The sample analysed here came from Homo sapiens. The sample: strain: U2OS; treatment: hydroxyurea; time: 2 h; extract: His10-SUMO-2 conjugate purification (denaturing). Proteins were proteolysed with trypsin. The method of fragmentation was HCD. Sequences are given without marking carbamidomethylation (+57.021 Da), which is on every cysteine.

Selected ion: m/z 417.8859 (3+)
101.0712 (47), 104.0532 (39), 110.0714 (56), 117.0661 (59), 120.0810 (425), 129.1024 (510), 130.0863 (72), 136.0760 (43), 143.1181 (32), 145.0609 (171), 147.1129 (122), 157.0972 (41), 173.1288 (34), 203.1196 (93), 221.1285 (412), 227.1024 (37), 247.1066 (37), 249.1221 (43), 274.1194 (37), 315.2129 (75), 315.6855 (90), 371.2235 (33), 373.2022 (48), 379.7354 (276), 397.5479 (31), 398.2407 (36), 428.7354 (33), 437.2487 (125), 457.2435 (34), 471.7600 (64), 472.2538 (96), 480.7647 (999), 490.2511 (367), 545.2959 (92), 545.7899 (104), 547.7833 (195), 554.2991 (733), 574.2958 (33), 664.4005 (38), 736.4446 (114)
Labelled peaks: 480.7647 (y8++), 554.2991 (y9++), 129.1024 (y1-H2O+), 120.0810 (imm(F)), 379.7354 (y6++), 145.0609 (b1+), 437.2487 (y7++), 147.1129 (y1+), 545.7899 (y9-NH3++), 472.2538 (y8-NH3++), 545.2959 (y9-H2O++), 315.2129 (y5++), 130.0863 (y1-NH3+), 471.7600 (y8-H2O++), 117.0661 (a1+), 274.1194 (b2-H2O+), 371.2235 (y6-NH3++), 428.7354 (y7-NH3++)
Suggested sequence: [Carbamyl]-TFSDEGRLRK [99%]
Molecular formula: C52H86N18O18 | Calculated monoisotopic mass: 1250.6367 Da | Error: -0.7 ppm | Matched intensity: 68% | Protein match: Zinc finger and BTB domain-containing protein 14 (ZBTB14, O43829) | Protein positions: 285-294 | Protein's organism: Homo sapiens | Neutral mass: 1250.636 Da | Order taken from the database: G6-R9